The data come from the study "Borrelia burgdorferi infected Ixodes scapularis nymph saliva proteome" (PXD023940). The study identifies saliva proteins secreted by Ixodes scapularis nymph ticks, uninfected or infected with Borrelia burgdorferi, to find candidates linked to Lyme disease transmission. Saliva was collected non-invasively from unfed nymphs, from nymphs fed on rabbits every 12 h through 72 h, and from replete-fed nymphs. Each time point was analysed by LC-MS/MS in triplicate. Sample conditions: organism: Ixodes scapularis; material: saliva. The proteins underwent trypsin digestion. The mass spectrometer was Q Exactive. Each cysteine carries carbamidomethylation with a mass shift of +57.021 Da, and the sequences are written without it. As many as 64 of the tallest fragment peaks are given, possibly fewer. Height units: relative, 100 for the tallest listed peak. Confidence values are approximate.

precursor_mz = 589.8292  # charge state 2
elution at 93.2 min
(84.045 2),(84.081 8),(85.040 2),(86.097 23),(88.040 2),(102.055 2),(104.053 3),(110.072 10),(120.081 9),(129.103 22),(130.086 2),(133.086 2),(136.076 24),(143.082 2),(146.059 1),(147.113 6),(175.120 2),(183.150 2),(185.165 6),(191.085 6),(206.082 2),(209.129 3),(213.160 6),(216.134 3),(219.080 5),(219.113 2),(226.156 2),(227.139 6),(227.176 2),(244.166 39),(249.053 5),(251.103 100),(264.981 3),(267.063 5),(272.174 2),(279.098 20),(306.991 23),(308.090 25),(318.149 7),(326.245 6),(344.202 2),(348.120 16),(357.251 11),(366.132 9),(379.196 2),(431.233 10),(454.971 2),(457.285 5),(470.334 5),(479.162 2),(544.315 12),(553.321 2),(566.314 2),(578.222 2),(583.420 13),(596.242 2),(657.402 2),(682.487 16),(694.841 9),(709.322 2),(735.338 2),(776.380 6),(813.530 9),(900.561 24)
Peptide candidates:
  DYSMVILLPK (confident, 99%)
Molecular formula: C55H91N11O15S | Precursor error: +1.8 ppm | Intensity explained: 74% | Backbone bonds with an ion: 8 of 9 | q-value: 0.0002 | Residues whose order the peaks leave open: D1-Y2
Marked peaks: 84.081 is imm(K-NH3) | 86.097 is imm(L/I) | 88.040 is a1 | 104.053 is imm(M) | 129.103 is y1-H2O | 130.086 is y1-NH3 | 136.076 is imm(Y) | 147.113 is y1 | 185.165 is internal VI-CO | 191.085 is internal SM-CO | 213.160 is internal VI | 219.080 is internal SM | 226.156 is y2-H2O | 227.139 is y2-NH3 | 227.176 is internal IL | 244.166 is y2 | 251.103 is a2 | 279.098 is b2 | 318.149 is internal SMV | 326.245 is internal VIL | 344.202 is internal MVI | 348.120 is b3-H2O | 357.251 is y3 | 366.132 is b3 | 431.233 is internal SMVI | 457.285 is internal MVIL | 470.334 is y4 | 479.162 is b4-H2O | 583.420 is y5 | 596.242 is b5 | 682.487 is y6 | 709.322 is b6 | 813.530 is y7 | 900.561 is y8